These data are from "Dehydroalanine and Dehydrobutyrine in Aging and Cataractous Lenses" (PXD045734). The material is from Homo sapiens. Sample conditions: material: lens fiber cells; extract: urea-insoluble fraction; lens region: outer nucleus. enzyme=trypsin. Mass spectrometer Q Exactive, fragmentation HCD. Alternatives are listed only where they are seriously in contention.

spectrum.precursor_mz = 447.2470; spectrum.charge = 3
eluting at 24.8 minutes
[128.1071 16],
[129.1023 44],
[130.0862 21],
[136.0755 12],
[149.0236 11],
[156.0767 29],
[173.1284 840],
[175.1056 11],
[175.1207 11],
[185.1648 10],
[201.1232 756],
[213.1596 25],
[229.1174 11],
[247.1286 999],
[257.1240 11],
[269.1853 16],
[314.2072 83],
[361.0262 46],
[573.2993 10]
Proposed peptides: no peptide assigned